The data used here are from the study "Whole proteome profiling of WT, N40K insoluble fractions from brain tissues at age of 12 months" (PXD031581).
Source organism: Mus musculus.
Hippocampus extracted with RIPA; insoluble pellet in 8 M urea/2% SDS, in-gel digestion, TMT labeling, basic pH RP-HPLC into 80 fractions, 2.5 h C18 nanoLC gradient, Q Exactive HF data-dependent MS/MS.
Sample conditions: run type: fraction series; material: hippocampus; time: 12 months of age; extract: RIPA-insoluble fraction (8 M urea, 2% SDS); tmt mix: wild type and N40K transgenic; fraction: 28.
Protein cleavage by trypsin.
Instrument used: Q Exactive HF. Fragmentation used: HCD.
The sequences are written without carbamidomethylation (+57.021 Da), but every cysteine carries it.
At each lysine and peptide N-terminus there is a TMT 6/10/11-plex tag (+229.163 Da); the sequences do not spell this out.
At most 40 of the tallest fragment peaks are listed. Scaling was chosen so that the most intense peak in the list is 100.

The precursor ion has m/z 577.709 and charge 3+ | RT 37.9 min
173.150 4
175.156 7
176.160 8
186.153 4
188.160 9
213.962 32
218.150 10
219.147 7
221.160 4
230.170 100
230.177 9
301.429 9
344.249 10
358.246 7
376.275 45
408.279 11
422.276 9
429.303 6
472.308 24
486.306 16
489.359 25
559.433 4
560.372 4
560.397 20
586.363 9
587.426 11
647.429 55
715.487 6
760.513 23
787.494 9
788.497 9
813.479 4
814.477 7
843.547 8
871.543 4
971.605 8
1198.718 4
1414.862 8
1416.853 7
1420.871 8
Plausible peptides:
  KQQQLSALK (high)
Mods: only the fixed ones
Theoretical neutral mass: 1730.1023 Da
Explained intensity: 62%
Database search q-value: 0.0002
Protein match: Myosin-10 (Myh10, Q61879)
Protein positions: 809-817
Stretches of unproven order: none
Ion assignments: 230.17 (whole tag) | 358.25 (b2++) | 376.28 (y1+) | 422.28 (b3++) | 486.31 (b4++) | 489.36 (y2+) | 559.43 (a1+) | 560.40 (y3+) | 586.36 (b6++) | 587.43 (b1+) | 647.43 (y4+) | 715.49 (b2+) | 760.51 (y5+) | 843.55 (b3+) | 871.54 (y6-NH3+) | 971.61 (b4+)